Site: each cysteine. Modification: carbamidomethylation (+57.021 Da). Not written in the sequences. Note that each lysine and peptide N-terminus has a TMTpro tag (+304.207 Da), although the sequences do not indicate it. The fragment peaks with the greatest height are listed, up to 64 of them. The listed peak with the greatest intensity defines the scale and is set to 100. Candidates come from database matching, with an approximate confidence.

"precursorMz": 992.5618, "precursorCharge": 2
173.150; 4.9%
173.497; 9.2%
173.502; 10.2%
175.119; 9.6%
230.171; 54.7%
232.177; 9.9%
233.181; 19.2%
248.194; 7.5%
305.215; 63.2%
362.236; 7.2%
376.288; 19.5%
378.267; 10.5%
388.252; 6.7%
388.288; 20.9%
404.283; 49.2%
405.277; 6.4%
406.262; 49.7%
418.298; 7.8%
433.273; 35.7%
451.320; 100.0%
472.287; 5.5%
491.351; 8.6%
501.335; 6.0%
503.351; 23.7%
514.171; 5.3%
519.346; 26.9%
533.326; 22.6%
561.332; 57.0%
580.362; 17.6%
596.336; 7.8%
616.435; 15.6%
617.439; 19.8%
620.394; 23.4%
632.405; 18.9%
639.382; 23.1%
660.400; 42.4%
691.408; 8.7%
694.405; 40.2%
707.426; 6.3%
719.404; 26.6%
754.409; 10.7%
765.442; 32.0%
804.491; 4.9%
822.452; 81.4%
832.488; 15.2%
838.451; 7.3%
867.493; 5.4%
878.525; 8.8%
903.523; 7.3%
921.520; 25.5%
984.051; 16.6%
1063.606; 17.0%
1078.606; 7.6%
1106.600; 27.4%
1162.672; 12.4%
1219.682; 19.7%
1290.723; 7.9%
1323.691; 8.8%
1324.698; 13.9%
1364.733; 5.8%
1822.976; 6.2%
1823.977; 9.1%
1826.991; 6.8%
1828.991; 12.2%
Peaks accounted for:
305.215  intact tag
378.267  a1
406.262  b1
451.320  y1
491.351  a2
501.335  b2-H2O
519.346  b2
580.362  y2
620.394  b3
694.405  y3
707.426  b4
765.442  y4
822.452  b5
878.525  y5
921.520  b6
984.051  precursor-NH3(2+)
1063.606  y7
1078.606  a8
1106.600  b8
1162.672  y8
1219.682  b9
1290.723  b10
1364.733  y10
Candidate: TLTSDVANLANEK
Posterior probability: 99%
Mods: only the fixed ones
Elemental formula: C73[13C]14H148N18[15N]4O29
Mass error: -2.2 ppm
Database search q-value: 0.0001
Taxon: Rattus norvegicus
Observed mass: 1983.109 Da
Residues the ladder does not order: A7-N8

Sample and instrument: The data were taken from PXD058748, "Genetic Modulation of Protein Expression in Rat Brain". The sample was taken from Rattus norvegicus. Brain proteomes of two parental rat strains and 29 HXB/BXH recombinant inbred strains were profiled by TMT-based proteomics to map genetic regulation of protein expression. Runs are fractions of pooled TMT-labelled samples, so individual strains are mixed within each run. The sample: material: whole brain. The enzyme used for digestion was trypsin. MS instrument: Orbitrap Fusion | fragmentation: HCD.